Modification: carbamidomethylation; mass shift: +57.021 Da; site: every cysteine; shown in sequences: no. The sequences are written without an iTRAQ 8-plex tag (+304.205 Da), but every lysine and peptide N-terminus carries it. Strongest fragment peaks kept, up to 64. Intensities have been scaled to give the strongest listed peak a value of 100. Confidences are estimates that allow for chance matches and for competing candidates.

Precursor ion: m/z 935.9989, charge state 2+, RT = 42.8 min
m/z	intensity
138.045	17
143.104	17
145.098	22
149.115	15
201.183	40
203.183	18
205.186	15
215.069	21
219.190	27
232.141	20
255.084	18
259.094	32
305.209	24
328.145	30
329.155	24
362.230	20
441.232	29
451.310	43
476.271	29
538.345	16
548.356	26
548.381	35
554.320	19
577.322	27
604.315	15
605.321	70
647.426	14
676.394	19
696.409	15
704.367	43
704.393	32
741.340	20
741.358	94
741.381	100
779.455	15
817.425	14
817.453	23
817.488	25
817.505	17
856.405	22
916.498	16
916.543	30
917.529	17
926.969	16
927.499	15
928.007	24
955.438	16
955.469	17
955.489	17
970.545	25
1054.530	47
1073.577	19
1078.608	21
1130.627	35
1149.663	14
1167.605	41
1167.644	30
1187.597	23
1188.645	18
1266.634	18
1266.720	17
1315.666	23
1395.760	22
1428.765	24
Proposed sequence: GNEVIVVDNFFTGR [very strong]
Modifications: only the fixed ones | Elemental formula: C77[13C]7H131N22[15N]O25 | Explained intensity: 34% | Bond coverage: 9 of 13 | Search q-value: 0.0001 | Stretches of unproven order: N9-T12, G13-R14
Labelled peaks: 741.358 y6; 605.321 b3; 1054.530 y9; 1167.605 y10; 1130.627 b8; 704.393 b4; 916.543 b6; 476.271 b2; 577.322 a3; 817.488 b5; 928.007 prec-NH3(2+) M+1; 856.405 y7; 232.141 y2; 362.230 b1; 676.394 a4; 955.469 y8; 927.499 prec-NH3(2+)

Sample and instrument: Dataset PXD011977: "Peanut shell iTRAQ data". The sample comes from Arachis hypogaea. The sample: run type: fraction series; material: shell; extract: high-pH reversed-phase peptide fraction; itraq channels: mixed treatment conditions. Digested with trypsin. Instrument for these spectra: TripleTOF 5600.